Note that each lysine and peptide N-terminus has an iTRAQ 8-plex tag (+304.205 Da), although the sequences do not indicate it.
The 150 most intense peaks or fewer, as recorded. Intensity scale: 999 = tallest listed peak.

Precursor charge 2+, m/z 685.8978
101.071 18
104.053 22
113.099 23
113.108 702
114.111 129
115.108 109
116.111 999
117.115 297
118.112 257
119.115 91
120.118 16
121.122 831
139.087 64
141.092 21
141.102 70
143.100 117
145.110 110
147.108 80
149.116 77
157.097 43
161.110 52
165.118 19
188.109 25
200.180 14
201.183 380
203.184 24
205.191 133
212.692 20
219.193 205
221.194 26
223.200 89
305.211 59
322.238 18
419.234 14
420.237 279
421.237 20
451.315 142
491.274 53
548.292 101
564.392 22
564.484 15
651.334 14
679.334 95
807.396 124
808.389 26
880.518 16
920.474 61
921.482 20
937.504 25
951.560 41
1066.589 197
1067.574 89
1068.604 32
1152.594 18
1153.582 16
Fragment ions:
Imm-Q 101.071
Imm-M 104.053
tag reporter 113.108
tag reporter 114.111
tag reporter 115.108
tag reporter 116.111
tag reporter 117.115
tag reporter 118.112
tag reporter 119.115
tag reporter 120.118
tag reporter 121.122
cleaved tag 305.211
b1 420.237
b1 isotope 421.237
y1 451.315
b2 491.274
b3 548.292
y2 564.392
b4 679.334
b5 807.396
y5 880.518
b6 920.474
b6 isotope 921.482
y6 951.560
Hits:
1) DAGMQLK | confident
Mods: only the fixed ones | Precursor mass error: -2.8 ppm | Cleavages seen: 6 of 6 | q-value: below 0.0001 | From protein: Aspartate aminotransferase (A0A3Q1GDW7) | Location: 169-175

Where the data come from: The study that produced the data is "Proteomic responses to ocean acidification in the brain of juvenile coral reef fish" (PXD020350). The specimen is from Acanthochromis polyacanthus. Sample conditions: material: whole brain; time: juvenile, 5 weeks old; extract: protein, tryptic peptides, SCX fractionated; mixed channels: control and elevated CO2 (short-term, long-term, inter-generational) for sensitive and tolerant parental phenotypes. The protease used was trypsin. Source instrument: Q Exactive HF.